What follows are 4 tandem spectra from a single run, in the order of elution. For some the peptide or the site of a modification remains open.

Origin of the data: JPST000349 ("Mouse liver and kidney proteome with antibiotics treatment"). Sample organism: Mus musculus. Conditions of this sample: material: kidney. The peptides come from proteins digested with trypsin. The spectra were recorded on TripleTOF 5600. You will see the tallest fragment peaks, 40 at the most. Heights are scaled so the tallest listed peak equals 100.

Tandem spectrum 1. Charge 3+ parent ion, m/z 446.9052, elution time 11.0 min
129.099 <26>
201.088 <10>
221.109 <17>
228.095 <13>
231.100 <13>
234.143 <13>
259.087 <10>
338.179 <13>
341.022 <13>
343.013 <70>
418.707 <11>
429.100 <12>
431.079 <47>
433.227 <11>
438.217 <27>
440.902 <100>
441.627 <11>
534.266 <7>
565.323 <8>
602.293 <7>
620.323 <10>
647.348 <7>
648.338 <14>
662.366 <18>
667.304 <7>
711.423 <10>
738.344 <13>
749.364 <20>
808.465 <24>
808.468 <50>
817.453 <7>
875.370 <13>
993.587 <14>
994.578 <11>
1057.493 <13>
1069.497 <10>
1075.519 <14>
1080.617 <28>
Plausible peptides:
1. EESGKPGAHVTVK, probability 0.80
Peaks accounted for: a2+ at 231.100; precursor-H2O+++ at 440.902; b7-H2O+ at 667.304; y7+ at 711.423; b8-H2O+ at 738.344; y8+ at 808.468; y10+ at 993.587; b11-H2O+ at 1075.519; y11+ at 1080.617

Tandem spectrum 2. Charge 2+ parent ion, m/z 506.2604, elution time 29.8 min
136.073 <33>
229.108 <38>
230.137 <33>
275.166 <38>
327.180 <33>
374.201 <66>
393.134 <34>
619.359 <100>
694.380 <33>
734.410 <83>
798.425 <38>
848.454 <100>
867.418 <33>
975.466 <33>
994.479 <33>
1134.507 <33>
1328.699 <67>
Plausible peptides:
1. YNDPIYVK, probability 0.55
Peaks accounted for: imm Y at 136.073; b3+ at 393.134; y6+ at 734.410; y7+ at 848.454

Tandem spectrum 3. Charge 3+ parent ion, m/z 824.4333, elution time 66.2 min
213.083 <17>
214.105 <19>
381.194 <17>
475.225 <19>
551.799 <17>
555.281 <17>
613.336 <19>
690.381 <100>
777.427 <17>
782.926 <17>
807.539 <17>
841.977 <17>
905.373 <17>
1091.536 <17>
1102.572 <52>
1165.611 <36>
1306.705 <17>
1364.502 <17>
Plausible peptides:
1. LAADPSVVNLGQGFPDISPPSYVK, probability 0.60
Peaks accounted for: y10++ at 551.799; b6+ at 555.281; y6+ at 690.381; y7+ at 777.427; y10+ at 1102.572; b12+ at 1165.611

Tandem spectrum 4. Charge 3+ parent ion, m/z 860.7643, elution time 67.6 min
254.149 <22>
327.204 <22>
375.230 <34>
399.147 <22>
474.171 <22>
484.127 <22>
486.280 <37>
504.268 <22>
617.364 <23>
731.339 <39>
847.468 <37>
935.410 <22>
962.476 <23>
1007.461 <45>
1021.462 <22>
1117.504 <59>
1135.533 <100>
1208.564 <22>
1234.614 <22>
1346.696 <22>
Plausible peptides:
1. ASLLTQQDYVNLVQC[Carbamidomethyl]ETLEDLK, probability 0.60
Peaks accounted for: b3-H2O+ at 254.149; int. VNL at 327.204; y3+ at 375.230; y4+ at 504.268; y8+ at 1007.461; y9-H2O+ at 1117.504; y9+ at 1135.533; y10+ at 1234.614; b12+ at 1346.696